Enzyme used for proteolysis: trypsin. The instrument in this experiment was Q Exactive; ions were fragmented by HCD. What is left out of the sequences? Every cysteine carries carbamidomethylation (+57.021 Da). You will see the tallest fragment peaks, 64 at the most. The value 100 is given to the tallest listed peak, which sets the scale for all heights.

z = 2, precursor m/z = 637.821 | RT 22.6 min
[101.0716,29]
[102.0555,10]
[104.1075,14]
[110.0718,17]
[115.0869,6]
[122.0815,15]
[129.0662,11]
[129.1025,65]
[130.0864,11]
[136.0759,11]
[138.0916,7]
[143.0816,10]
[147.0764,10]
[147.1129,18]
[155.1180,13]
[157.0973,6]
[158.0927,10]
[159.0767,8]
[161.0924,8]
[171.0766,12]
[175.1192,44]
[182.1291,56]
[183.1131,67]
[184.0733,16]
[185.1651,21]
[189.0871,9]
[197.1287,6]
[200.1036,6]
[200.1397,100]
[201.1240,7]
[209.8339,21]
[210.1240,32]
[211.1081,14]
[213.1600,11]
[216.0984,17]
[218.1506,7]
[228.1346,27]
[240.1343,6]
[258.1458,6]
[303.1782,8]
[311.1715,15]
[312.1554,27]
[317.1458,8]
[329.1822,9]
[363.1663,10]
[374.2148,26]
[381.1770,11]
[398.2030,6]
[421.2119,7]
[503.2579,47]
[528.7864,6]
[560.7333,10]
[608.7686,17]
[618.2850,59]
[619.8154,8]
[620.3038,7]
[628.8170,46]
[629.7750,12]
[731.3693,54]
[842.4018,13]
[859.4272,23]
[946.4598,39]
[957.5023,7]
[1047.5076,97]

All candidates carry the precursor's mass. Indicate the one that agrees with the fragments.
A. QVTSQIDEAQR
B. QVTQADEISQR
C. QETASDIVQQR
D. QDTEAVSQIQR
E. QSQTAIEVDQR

A
Matched b and y fragment ions: 11 for A, 6 for B, 2 for C, 2 for D and 3 for E.

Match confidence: almost certain
Annotation:
101.0716 a1
102.0555 imm(E)
158.0927 y1-NH3
161.0924 internal TS-CO
171.0766 internal TS-H2O
175.1192 y1
183.1131 internal VT-H2O
189.0871 internal TS
200.1036 internal AQ
200.1397 a2
201.1240 internal VT
210.1240 b2-H2O
211.1081 b2-NH3
216.0984 internal SQ
228.1346 b2
303.1782 y2
311.1715 b3-H2O
312.1554 b3-NH3
317.1458 internal TSQ
329.1822 b3
374.2148 y3
398.2030 b4-H2O
421.2119 y7-H2O^2+
503.2579 y4
618.2850 y5
628.8170 precursor-H2O^2+
731.3693 y6
842.4018 y7-NH3
859.4272 y7
946.4598 y8
1047.5076 y9